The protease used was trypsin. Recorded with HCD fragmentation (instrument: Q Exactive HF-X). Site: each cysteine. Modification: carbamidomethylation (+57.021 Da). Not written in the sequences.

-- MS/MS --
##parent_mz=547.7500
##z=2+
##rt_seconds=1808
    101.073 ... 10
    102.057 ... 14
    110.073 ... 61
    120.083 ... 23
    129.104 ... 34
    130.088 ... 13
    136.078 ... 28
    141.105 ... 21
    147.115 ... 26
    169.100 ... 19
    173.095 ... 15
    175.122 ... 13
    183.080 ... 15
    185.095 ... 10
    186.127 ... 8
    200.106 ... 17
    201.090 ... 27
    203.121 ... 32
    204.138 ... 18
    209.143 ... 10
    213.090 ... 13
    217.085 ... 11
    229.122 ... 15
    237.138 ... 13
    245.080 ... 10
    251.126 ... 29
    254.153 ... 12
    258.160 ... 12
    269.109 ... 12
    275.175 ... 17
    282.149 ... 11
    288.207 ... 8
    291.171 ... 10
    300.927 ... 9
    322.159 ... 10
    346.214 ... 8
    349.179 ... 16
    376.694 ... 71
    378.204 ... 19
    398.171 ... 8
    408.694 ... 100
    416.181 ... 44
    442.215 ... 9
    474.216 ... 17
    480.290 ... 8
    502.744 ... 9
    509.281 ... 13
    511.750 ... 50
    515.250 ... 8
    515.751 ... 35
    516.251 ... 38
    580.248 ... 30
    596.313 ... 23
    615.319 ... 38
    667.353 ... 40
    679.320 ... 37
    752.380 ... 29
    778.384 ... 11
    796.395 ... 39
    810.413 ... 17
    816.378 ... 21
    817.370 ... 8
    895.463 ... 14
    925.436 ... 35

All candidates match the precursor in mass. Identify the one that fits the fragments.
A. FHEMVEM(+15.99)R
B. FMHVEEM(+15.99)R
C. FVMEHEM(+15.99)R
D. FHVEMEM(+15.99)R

Candidate B: FMHVEEM(+15.99)R. b and y ions matched: 3 for A, 9 for B, 3 for C and 3 for D.

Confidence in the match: confident
Labelled peaks: y6(2+) = 408.694, y6-64(2+) = 376.694, immonium H = 110.073, b3 = 416.181, y5-64 = 615.319, y4-64 = 516.251, y5 = 679.320, parent-64(2+) = 515.751, y4 = 580.248, a2 = 251.126, y6-64 = 752.380, immonium F = 120.083, y6 = 816.378, y7(2+) = 474.216, immonium E = 102.057, y1 = 175.122, y2-64 = 258.160, y2 = 322.159, y7-64(2+) = 442.215, b3-18 = 398.171, b4 = 515.250
Probable second peptide in the scan: EAVEASYAAGK/2 at m/z 548.28, with y1 = 147.115, b2 = 201.090, y2 = 204.138, y3 = 275.175, y4 = 346.214, y5 = 509.281, y6 = 596.313, y7 = 667.353, y8 = 796.395, y9 = 895.463